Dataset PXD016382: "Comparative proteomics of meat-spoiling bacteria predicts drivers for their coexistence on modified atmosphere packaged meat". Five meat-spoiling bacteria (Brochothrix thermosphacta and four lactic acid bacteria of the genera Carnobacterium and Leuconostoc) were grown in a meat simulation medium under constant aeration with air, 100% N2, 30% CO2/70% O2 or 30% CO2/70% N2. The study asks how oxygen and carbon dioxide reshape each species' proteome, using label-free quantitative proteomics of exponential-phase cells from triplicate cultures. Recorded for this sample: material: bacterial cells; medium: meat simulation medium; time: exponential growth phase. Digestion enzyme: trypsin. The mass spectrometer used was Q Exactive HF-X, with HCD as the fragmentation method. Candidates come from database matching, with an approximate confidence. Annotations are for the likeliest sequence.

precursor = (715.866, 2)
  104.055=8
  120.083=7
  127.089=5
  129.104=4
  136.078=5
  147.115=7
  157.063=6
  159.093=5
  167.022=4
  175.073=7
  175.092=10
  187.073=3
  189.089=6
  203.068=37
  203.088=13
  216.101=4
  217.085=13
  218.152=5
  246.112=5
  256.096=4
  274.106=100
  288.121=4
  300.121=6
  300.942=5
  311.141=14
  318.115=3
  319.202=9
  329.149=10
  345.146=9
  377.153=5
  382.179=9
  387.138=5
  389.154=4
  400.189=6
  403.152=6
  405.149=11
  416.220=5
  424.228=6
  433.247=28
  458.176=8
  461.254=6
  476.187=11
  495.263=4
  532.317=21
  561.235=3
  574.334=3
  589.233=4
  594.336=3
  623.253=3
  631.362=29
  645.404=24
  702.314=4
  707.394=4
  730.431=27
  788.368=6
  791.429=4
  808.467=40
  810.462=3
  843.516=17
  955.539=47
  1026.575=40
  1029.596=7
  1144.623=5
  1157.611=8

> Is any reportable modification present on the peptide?
No, none to report.

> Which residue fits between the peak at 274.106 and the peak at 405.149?
The gap amounts to 131.043; the matching residue is methionine (M) at residue mass 131.040.

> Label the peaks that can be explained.
147.115 is y1 +K; 218.152 is y2 +A; 319.202 is y3 +T; 433.247 is y4 +N; 532.317 is y5 +V; 645.404 is y6 +L; 808.467 is y7 +Y; 955.539 is y8 +F; 1026.575 is y9 +A; 1157.611 is y10 +M; 203.068 is b2 +SD; 274.106 is b3 +A; 405.149 is b4 +M; 476.187 is b5 +A; 623.253 is b6 +F; 129.104 is y1-H2O; 416.220 is y4-NH3; 256.096 is b3-H2O; 387.138 is b4-H2O; 458.176 is b5-H2O; 175.073 is a2; 246.112 is a3; 377.153 is a4; 175.092 is int AM-CO; 187.073 is int DA; 203.088 is int AM; 216.101 is int NT; 311.141 is int FY; 318.115 is int DAM; 382.179 is int AFY; 389.154 is int DAMA; 424.228 is int FYL; 495.263 is int AFYL; 104.055 is imm. M; 120.083 is imm. F; 136.078 is imm. Y

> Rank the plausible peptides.
SDAMAFYLVNTAK
Match probability: 0.99

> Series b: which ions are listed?
b2, b3, b4, b5 and b6.